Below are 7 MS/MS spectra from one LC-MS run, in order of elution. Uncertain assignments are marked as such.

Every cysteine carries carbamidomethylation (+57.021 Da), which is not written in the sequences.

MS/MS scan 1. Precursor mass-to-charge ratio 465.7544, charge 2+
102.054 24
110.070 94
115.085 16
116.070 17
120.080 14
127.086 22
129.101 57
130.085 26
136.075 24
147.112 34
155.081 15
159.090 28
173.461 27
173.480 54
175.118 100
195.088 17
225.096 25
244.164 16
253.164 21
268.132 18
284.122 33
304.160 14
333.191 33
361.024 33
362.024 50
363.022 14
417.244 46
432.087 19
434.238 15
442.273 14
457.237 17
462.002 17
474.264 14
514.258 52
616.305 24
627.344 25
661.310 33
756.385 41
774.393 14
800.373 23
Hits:
  LREDLER (60%)
  anything else (40%)
Matched peaks: 102.054 (Imm-E) | 175.118 (y1) | 253.164 (b2-NH3) | 304.160 (y2) | 417.244 (y3) | 457.237 (precursor-NH3^2) | 514.258 (b4) | 627.344 (b5) | 661.310 (y5) | 756.385 (b6)

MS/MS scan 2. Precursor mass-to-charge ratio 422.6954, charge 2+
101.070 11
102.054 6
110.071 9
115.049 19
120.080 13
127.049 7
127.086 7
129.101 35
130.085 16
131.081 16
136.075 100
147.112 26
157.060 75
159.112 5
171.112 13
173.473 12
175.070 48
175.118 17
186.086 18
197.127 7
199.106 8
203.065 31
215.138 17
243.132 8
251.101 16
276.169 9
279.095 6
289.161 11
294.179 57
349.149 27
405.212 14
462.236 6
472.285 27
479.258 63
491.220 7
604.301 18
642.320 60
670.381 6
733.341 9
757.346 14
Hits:
  SDYGQFK (95%)
Matched peaks: 101.070 (Imm-Q) | 120.080 (Imm-F) | 129.101 (y1-H2O) | 130.085 (y1-NH3) | 136.075 (Imm-Y) | 147.112 (y1) | 175.070 (a2) | 186.086 (internal GQ) | 203.065 (b2) | 251.101 (internal DY-CO) | 276.169 (y2-H2O) | 279.095 (internal DY) | 294.179 (y2) | 349.149 (internal YGQ) | 405.212 (y3-NH3) | 462.236 (y4-NH3) | 479.258 (y4) | 642.320 (y5) | 757.346 (y6)

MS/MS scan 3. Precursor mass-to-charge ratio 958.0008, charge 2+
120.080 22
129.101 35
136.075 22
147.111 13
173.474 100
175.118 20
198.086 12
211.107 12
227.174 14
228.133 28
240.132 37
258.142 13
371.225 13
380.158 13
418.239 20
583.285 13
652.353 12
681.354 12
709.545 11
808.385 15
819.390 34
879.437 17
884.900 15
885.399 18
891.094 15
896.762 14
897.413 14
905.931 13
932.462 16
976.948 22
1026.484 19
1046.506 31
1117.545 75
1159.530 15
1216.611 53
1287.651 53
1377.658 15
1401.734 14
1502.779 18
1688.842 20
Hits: no reliable match

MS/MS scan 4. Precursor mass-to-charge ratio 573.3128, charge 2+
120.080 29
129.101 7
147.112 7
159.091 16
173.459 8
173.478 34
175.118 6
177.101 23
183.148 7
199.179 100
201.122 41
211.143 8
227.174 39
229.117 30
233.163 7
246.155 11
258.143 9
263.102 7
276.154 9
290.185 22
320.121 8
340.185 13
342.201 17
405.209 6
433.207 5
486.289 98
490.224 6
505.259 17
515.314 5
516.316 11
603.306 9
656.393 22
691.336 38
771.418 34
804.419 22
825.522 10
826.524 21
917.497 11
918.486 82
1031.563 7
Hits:
  DLLLWGEATK (90%)
Matched peaks: 129.101 (y1-H2O) | 147.112 (y1) | 159.091 (Imm-W) | 201.122 (a2) | 229.117 (b2) | 342.201 (b3) | 505.259 (y5) | 691.336 (y6) | 804.419 (y7) | 917.497 (y8)
Likely co-fragmented peptide: LLFDGIPLEK, charge 2, m/z 572.83; its peaks: 227.174 (b2) | 276.154 (y2) | 486.289 (y4) | 656.393 (y6) | 771.418 (y7) | 918.486 (y8) | 1031.563 (y9)

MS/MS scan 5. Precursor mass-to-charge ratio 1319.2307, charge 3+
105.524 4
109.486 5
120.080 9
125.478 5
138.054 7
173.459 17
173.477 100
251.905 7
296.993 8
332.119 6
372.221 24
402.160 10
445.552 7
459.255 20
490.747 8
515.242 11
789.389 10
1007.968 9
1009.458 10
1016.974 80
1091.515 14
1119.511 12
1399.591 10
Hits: unknown
A peptide near this m/z would explain some peaks: DTNALCEEHNVDGCFCPPGTVFDDISNTGCISPQK, charge 3, m/z 1318.90; its peaks: 372.221 (y3) | 402.160 (b4) | 459.255 (y4) | 515.242 (b5) | 789.389 (y7) | 1091.515 (y10)

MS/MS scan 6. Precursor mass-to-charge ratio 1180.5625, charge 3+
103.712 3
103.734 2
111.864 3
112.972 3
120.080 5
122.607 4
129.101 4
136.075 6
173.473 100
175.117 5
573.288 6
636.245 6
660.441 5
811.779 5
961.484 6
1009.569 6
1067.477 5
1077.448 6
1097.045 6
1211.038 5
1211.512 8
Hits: unknown

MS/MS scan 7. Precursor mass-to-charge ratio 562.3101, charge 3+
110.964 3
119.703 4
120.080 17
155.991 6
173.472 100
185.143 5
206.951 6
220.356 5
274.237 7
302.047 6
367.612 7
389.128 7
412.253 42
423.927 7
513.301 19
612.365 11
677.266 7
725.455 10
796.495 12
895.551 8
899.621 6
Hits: no reliable match

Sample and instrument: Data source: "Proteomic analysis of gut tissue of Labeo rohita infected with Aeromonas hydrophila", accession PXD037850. The sample was prepared from Labeo rohita. Sample conditions: material: intestine tissue; treatment: vehicle (PBS injection); time: 48 hours post infection. The digest was prepared with trypsin. The fragmentation method was HCD, and the measurements were made on Orbitrap Fusion.